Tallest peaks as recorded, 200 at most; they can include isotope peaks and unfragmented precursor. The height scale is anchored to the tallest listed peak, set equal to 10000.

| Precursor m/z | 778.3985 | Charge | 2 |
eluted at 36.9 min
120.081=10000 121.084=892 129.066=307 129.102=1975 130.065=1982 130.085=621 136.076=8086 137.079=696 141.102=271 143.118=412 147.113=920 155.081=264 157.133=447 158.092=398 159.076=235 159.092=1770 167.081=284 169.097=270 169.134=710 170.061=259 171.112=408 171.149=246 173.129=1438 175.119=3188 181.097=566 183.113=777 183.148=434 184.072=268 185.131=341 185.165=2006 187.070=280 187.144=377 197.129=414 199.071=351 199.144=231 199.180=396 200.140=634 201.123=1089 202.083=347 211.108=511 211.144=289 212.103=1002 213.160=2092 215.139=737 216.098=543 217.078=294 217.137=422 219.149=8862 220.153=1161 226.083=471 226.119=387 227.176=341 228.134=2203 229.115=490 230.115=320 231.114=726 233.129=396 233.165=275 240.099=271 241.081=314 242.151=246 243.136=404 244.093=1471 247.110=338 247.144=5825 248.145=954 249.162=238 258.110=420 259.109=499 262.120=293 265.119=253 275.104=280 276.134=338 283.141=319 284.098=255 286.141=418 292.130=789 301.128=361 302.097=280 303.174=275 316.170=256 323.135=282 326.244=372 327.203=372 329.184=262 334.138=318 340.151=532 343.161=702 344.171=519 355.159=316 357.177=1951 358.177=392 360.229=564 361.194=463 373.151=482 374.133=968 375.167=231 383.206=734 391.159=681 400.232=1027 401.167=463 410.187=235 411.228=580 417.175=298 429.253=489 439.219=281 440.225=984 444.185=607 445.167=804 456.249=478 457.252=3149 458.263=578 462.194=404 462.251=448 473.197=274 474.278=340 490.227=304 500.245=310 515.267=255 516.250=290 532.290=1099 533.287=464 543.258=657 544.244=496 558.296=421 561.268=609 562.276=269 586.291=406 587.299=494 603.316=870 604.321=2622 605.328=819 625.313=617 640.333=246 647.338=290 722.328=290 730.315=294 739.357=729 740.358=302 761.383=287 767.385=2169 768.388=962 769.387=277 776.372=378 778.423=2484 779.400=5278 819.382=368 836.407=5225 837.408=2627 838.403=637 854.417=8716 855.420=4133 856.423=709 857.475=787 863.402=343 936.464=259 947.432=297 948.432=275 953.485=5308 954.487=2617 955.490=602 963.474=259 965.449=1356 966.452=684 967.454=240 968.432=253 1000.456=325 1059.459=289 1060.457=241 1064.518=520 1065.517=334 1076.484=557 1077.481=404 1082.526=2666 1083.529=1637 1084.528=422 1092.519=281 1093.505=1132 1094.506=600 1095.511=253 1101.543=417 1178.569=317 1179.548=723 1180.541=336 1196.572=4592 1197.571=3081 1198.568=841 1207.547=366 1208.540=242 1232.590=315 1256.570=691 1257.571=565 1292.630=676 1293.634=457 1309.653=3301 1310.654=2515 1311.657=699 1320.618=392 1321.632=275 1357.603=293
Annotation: y1 +R (175.12), y3 +GA (303.17), y4 +P (400.23), y5 +G (457.25), y6 +F (604.32), y7 +Y (767.39), y8 +S (854.42), y9 +V (953.49), y10 +E (1082.53), y11 +N (1196.57), y12 +L (1309.65), b2 +FV (247.14), b3 +L (360.23), b5 +NE (603.32), y1-NH3 (158.09), y4-NH3 (383.21), y5-NH3 (440.23), y6-NH3 (587.30), y8-H2O (836.41), y9-NH3 (936.46), y10-H2O (1064.52), y11-H2O (1178.57), y11-NH3 (1179.55), b5-NH3 (586.29), b12-H2O (1292.63), a2 (219.15), GA internal (129.07), GP internal (155.08), VL-CO internal (185.17), LN-CO internal (200.14), GPG internal (212.10), VL internal (213.16), NE-CO internal (216.10), NE-H2O internal (226.08), PGA internal (226.12), LN internal (228.13), NE internal (244.09), GPGA internal (283.14), VLN internal (327.20), NEV internal (343.16), LNE internal (357.18), VLNE internal (456.25), Imm-F (120.08), Imm-Y (136.08), Imm-F 13C (121.08), Imm-Y 13C (137.08), a2 13C (220.15), b2 13C (248.15), LNE internal 13C (358.18), y6 13C (605.33), y7 13C (768.39), y7 13C2 (769.39), y8-H2O 13C (837.41), y8 13C (855.42), y8 13C2 (856.42), y9 13C (954.49), y9 13C2 (955.49), y10-H2O 13C (1065.52), y10 13C (1083.53), y10 13C2 (1084.53), y11 13C (1197.57), y11 13C2 (1198.57), b12-H2O 13C (1293.63), y12 13C (1310.65), y12 13C2 (1311.66)
Best candidate: FVLNEVSYFGPGAR
Probability correct: 99%
Alternative assignments: none
Modified residues: none
Chemical formula: C73H106N18O20
Calculated monoisotopic mass: 1554.7831 Da
Matched intensity: 64%
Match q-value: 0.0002

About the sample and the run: Digested with trypsin. How were the spectra acquired? On Q Exactive HF, using HCD.